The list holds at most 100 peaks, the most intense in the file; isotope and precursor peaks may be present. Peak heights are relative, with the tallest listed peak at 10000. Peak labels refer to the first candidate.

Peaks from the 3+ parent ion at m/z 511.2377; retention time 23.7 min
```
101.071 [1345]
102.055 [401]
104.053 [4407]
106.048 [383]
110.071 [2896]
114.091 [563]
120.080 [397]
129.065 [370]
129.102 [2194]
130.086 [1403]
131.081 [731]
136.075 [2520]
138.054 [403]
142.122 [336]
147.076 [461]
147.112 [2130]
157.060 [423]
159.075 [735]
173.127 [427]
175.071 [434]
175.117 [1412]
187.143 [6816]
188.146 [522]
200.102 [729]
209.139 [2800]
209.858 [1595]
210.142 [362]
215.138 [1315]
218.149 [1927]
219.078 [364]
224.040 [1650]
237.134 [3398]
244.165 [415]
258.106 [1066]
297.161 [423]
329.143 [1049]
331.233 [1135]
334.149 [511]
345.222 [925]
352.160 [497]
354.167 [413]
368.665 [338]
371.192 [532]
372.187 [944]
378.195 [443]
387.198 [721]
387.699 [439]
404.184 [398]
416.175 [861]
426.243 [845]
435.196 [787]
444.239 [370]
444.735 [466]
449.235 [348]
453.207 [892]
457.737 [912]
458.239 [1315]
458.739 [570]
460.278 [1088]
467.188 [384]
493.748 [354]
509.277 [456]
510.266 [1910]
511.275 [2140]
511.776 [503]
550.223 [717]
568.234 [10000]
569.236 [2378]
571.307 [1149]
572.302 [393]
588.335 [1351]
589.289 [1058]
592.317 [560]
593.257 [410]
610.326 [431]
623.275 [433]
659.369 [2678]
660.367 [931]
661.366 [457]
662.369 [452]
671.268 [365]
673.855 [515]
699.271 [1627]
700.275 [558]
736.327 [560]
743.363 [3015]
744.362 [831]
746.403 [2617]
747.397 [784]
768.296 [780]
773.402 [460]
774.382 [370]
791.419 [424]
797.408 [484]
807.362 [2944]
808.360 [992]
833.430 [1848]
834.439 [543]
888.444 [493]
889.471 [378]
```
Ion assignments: y1 (147.112); y2 (218.149); y3 (331.233); y4 (460.278); y5 (588.335); y6 (659.369); y7 (746.403); y8 (833.430); b2 (237.134); b3 (352.160); b4 (453.207); b5 (568.234); b6 (699.271); y1-H2O (129.102); y1-NH3 (130.086); y5-NH3 (571.307); b3-H2O (334.149); b4-H2O (435.196); b5-H2O (550.223); b7-H2O (768.296); a2 (209.139); internal-SA-CO (131.081); internal-SS-CO (147.076); internal-SS-H2O (157.060); internal-SA (159.075); internal-SS (175.071); internal-AQ (200.102); internal-MS (219.078); internal-QE (258.106); internal-AQE (329.143); internal-QEI (371.192); internal-SAQE (416.175); Q immonium (101.071); E immonium (102.055); M immonium (104.053); H immonium (110.071); a2 iso1 (210.142); b5 iso1 (569.236); y6 iso1 (660.367); y6 iso2 (661.366); b6 iso1 (700.275); y8 iso1 (834.439)
Putative peptide: HVDTDMSSAQEIAK, probability 99%
Modified residues: none | Precursor error: -4.7 ppm | Explained intensity: 55% | Backbone bonds with an ion: 12 of 13 | Precursor neutral mass: 1530.691 Da | Order taken from the database: H1-V2

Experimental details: Enzyme: trypsin. Run on Q Exactive HF.